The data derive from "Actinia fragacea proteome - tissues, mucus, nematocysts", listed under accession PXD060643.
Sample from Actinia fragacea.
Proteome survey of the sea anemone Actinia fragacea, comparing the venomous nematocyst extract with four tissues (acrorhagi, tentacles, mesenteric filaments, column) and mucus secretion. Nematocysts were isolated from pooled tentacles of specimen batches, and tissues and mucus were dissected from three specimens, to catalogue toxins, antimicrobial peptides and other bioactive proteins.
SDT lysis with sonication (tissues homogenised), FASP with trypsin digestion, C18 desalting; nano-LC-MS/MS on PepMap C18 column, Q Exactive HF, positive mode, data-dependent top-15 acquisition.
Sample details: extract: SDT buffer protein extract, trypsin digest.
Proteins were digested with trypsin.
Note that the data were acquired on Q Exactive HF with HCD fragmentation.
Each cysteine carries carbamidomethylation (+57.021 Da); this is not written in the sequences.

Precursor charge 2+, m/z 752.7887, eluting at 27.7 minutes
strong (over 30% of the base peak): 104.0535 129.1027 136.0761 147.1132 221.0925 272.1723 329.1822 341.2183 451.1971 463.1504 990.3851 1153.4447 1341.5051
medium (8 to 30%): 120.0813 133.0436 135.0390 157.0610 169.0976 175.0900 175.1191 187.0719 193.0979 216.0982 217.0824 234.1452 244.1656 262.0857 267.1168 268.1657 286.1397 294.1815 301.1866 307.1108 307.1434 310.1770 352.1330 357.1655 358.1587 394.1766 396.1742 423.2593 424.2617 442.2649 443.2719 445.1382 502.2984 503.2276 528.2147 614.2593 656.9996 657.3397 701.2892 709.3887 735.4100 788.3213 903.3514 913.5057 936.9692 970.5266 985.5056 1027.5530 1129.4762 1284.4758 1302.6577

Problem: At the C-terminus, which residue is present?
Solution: The residue is lysine (K).

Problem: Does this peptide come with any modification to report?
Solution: No, there is none to report.

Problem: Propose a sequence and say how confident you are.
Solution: YGMYSDSSYGSCK (99%)

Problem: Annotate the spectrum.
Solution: 136.0761 is immonium Y; 990.3851 is y9; 104.0535 is immonium M; 1153.4447 is y10; 221.0925 is b2; 129.1027 is y1-18; 147.1132 is y1; 451.1971 is y4; 1341.5051 is y12; 788.3213 is y7; 903.3514 is y8; 394.1766 is y3; 352.1330 is b3; 133.0436 is immonium C(cam); 614.2593 is y5; 307.1434 is y2; 701.2892 is y6; 1284.4758 is y11; 193.0979 is a2

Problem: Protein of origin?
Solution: Nicastrin (LOC116299907, A0A6P8I7D1, Actinia tenebrosa), residues 92 to 104.

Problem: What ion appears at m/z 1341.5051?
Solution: Identity of m/z 1341.5051: y12 - the last 12 residues (GMYSDSSYGSCK), charge 1+.

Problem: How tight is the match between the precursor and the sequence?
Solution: Error in ppm: -1.2 (calculated m/z 752.7896).